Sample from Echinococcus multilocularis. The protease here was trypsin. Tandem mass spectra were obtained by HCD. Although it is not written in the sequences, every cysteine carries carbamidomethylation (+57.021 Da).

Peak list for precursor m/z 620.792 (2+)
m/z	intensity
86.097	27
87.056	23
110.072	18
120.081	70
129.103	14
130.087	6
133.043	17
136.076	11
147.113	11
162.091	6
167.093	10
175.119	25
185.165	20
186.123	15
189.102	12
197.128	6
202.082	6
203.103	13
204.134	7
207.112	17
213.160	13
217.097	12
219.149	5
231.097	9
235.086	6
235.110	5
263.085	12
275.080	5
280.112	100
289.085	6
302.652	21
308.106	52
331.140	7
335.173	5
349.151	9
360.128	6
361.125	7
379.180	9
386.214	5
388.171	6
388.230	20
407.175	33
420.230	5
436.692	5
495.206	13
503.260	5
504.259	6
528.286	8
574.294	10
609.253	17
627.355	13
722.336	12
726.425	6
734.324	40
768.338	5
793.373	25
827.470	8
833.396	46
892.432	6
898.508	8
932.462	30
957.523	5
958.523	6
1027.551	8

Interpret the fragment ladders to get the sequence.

A precursor at m/z 620.792 with charge 2+ means a neutral mass of 1239.569 Da.

y series, read from the C-terminus, beginning at water plus a proton (19.018):
y1 147.113: +128.095 = K
y2 204.134: +57.021 = G
y3 335.173: +131.039 = M
y4 495.206: +160.033 = C(+57.02)
y5 609.253: +114.047 = N
y6 722.336: +113.083 = L/I
y7 793.373: +71.037 = A
y8 892.432: +99.059 = V
Intact peptide (MH+) less the final y ion: 348.14 = a stretch of undetermined residues

b ladder, read from the N-terminal end, beginning with a proton (1.007):
b2 235.110: +234.103 = a gap that may be A + Y, or F + S, or H + P (this step gives no order)
b3 349.151: +114.041 = N

Putting the steps together: (234.103 Da)NVALNCMGK. This is not a full sequence. Mass does not tell L from I, so L stands for either.

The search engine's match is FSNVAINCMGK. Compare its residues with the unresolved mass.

The gap of 234.103 is FS, calculated 234.100.
Its calculated mass is 1239.574 Da, and the precursor gives 1239.569.

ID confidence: firm, 99%
Ion assignments: {"immonium L/I": 86.097, "immonium N": 87.056, "immonium F": 120.081, "y1-H2O": 129.103, "y1-NH3": 130.087, "immonium C(cam)": 133.043, "y1": 147.113, "y2-H2O": 186.123, "y2": 204.134, "a2": 207.112, "b2-H2O": 217.097, "b2": 235.110, "b3-H2O": 331.140, "y3": 335.173, "b3": 349.151, "y4": 495.206, "y5": 609.253, "y6": 722.336, "y7": 793.373, "y8": 892.432}